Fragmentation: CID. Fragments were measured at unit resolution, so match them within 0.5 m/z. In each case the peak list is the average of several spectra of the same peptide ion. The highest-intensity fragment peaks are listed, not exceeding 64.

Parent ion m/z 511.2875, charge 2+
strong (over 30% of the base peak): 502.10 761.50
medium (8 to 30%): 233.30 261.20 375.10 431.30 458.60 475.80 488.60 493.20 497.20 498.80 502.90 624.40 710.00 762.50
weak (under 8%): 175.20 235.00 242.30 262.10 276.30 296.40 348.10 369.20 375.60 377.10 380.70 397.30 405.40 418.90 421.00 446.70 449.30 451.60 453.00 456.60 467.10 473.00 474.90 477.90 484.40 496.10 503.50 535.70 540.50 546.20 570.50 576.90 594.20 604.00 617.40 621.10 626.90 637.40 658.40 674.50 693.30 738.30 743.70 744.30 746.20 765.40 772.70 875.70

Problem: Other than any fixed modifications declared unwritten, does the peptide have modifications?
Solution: None to report.

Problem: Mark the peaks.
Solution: [(175.20, "y1"), (276.30, "y2"), (375.10, "y3"), (488.60, "y4"), (617.40, "y5"), (674.50, "y6"), (761.50, "y7"), (261.20, "b2"), (348.10, "b3"), (405.40, "b4"), (233.30, "a2"), (502.10, "precursor-H2O^2+"), (762.50, "y7 M+1")]

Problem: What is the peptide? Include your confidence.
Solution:
  FLSGELVTR (99%)